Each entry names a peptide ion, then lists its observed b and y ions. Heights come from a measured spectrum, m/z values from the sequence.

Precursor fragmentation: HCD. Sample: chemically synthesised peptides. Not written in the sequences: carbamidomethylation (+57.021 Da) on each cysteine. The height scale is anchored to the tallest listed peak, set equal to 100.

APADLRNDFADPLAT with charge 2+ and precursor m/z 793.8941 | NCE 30
120.066=4 "y1"
169.097=8 "b2"
191.103=9 "y2"
240.134=3 "b3"
304.187=2 "y3"
355.161=4 "b4"
401.239=32 "y4"
427.212=3 "b8 2+"
468.245=5 "b5"
500.746=11 "b9 2+"
516.266=3 "y5"
536.265=4 "b10 2+"
593.778=72 "b11 2+"
624.346=3 "b6"
642.304=27 "b12 2+"
698.846=14 "b13 2+"
734.372=6 "y7"
738.389=1 "b7"
853.416=11 "b8"
1000.485=16 "b9"
1071.522=15 "b10"
1186.549=100 "b11"
1232.627=1 "y11"
1283.601=2 "b12"
1347.654=1 "y12"
1396.686=7 "b13"

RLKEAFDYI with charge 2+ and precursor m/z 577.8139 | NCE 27
132.102=13 "y1"
270.192=6 "b2"
295.165=55 "y2"
299.687=2 "b5 2+"
373.221=13 "b6 2+"
398.287=8 "b3"
410.192=4 "y3"
430.735=84 "b7 2+"
512.267=100 "b8 2+"
527.330=13 "b4"
598.367=19 "b5"
745.436=39 "b6"
860.462=99 "b7"
1023.526=28 "b8"

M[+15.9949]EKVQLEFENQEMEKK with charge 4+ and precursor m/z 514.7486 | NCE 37
147.113=93 "y1"
275.208=100 "y2"
277.085=19 "b2"
404.250=26 "y3"
405.180=9 "b3"
453.721=14 "y7 2+"
504.249=13 "b4"
511.255=11 "b8 2+"
518.242=15 "y8 2+"
535.291=52 "y4"
591.777=20 "y9 2+"
632.307=31 "b5"
656.298=9 "y10 2+"
664.333=33 "y5"
792.392=27 "y6"
874.434=24 "b7"
906.435=33 "y7"
1021.502=9 "b8"
1035.478=12 "y8"
1182.546=7 "y9"
1311.589=6 "y10"

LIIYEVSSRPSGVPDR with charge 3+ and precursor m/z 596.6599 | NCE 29
175.119=5 "y1"
227.175=22 "b2"
340.259=4 "b3"
387.199=1 "y3"
485.757=3 "y9 2+"
529.273=10 "y10 2+"
578.807=17 "y11 2+"
643.328=31 "y12 2+"
724.860=71 "y13 2+"
727.373=4 "y7"
781.402=100 "y14 2+"
837.944=6 "y15 2+"

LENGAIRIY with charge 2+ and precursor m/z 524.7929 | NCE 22
182.081=12 "y1"
243.134=63 "b2"
295.165=5 "y2"
357.177=11 "b3"
377.714=5 "b7 2+"
403.730=12 "y7 2+"
414.198=3 "b4"
434.256=9 "b8 2+"
451.266=15 "y3"
468.251=4 "y8 2+"
485.235=6 "b5"
564.350=20 "y4"
598.320=3 "b6"
635.388=8 "y5"
692.409=24 "y6"
754.421=8 "b7"
806.452=100 "y7"
867.505=9 "b8"
935.495=13 "y8"

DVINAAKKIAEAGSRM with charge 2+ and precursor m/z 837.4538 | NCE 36
150.058=5 "y1"
215.103=74 "b2"
328.187=29 "b3"
393.191=5 "y3"
442.230=29 "b4"
450.213=11 "y4"
481.758=5 "y9 2+"
513.267=39 "b5"
521.250=53 "y5"
545.805=13 "y10 2+"
581.324=8 "y11 2+"
584.304=11 "b6"
616.843=18 "y12 2+"
650.293=18 "y6"
673.864=34 "y13 2+"
721.330=74 "y7"
730.406=39 "y14 2+"
762.928=5 "b15 2+"
779.940=13 "y15 2+"
834.414=97 "y8"
840.494=13 "b8"
953.578=11 "b9"
962.509=100 "y9"
1024.615=3 "b10"
1090.604=50 "y10"
1153.658=3 "b11"
1161.641=47 "y11"
1232.678=21 "y12"
1346.721=29 "y13"

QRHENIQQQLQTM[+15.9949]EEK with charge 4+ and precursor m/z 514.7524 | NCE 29
147.113=10 "y1"
276.155=7 "y2"
285.167=6 "b2"
302.823=2 "b7 3+"
333.159=19 "b5 2+"
345.509=19 "b8 3+"
388.195=3 "b9 3+"
389.701=43 "b6 2+"
391.173=3 "y6 2+"
405.198=15 "y3"
422.226=2 "b3"
453.731=96 "b7 2+"
517.760=100 "b8 2+"
551.268=8 "b4"
552.233=10 "y4"
581.789=90 "b9 2+"
638.331=13 "b10 2+"
653.281=58 "y5"
665.311=8 "b5"
702.361=2 "b11 2+"
778.395=17 "b6"
781.340=58 "y6"
894.424=19 "y7"
906.454=14 "b7"
1034.513=2 "b8"

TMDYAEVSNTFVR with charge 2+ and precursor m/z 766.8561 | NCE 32
175.119=20 "y1"
233.095=37 "b2"
274.187=7 "y2"
348.122=91 "b3"
421.256=9 "y3"
511.186=6 "b4"
522.303=12 "y4"
582.223=6 "b5"
636.346=33 "y5"
711.265=5 "b6"
723.378=100 "y6"
810.334=2 "b7"
822.447=85 "y7"
951.489=79 "y8"
1022.527=86 "y9"
1185.590=43 "y10"
1300.617=75 "y11"